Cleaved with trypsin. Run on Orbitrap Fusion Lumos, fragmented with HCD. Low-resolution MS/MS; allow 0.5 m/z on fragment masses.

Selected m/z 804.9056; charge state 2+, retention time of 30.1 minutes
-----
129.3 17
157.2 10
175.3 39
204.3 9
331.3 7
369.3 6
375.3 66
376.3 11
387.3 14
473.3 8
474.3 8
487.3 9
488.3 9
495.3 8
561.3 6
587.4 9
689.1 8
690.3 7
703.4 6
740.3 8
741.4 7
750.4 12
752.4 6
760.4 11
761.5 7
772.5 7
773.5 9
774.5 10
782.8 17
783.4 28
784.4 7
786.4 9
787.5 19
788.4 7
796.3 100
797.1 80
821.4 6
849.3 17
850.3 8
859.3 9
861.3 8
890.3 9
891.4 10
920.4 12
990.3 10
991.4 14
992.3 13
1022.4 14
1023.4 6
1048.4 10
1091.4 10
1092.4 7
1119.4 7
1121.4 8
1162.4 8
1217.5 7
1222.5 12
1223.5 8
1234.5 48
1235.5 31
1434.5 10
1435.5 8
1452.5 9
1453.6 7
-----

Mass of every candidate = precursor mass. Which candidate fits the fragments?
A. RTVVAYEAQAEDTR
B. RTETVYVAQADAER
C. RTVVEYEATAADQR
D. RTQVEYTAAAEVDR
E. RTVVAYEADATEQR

Answer: B

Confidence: very strong, 99%
Explained peaks:
175.3	y1
369.3	b3-H2O
375.3	y3
376.3	y3+i
387.3	b3
473.3	y4-NH3
488.3	b4
587.4	b5
689.1	y6
750.4	b6
760.4	y7
761.5	y7+i
796.3	p-H2O^2
821.4	a7
849.3	b7
850.3	b7+i
859.3	y8
920.4	b8
1022.4	y9
1023.4	y9+i
1048.4	b9
1119.4	b10
1121.4	y10
1217.5	b11-NH3
1222.5	y11
1223.5	y11+i
1234.5	b11
1235.5	b11+i
1434.5	b13
1435.5	b13+i
1452.5	y13
1453.6	y13+i